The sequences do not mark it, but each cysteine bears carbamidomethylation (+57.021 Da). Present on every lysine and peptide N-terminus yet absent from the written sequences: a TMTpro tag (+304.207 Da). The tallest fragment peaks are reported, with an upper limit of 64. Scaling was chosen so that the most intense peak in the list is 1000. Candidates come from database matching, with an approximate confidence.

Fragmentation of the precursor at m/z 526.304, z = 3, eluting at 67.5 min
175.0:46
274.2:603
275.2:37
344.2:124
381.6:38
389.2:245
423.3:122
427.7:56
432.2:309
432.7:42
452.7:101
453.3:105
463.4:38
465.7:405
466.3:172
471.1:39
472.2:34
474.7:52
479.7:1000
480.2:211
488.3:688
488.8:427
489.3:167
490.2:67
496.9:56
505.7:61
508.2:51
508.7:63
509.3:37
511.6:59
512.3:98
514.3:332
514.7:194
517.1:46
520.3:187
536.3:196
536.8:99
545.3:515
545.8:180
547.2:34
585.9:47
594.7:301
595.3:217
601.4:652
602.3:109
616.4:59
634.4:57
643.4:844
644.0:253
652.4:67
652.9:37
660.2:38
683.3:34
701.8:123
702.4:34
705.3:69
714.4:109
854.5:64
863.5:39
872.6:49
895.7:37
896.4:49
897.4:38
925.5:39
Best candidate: ANGSAGTLLVDVR
Confidence in the match: 0.99
Formula: C61[13C]7H118N18[15N]2O22
Theoretical neutral mass: 1575.8905 Da
Bonds covered: 8 of 12
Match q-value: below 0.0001
Protein match: Htaa domain-containing protein (KY5_2268c, A0A291Q6Z4)
Stretches of unproven order: A1-S4, G6-T7
Peak identities:
m/z 274.2: y2
m/z 389.2: y3
m/z 488.3: y4
m/z 601.4: y5
m/z 714.4: y6
m/z 872.6: y8
m/z 634.4: b4
m/z 863.5: b7
m/z 432.2: b7++
m/z 488.8: b8++
m/z 545.3: b9++
m/z 594.7: b10++
m/z 652.4: b11++
m/z 701.8: b12++
m/z 854.5: y8-H2O
m/z 616.4: b4-H2O
m/z 423.3: b7-H2O++
m/z 479.7: b8-H2O++
m/z 585.9: b10-H2O++
m/z 643.4: b11-H2O++
m/z 520.3: p-H2O+++
m/z 602.3: y5 isotope

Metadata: organism=Streptomyces formicae. Experimental condition: material: whole-cell biomass; medium: SFM agar; time: 5 days growth. The protein sample was treated with trypsin for digestion. MS instrument: Orbitrap Eclipse | fragmentation: CID. Low-resolution MS/MS; allow 0.5 m/z on fragment masses.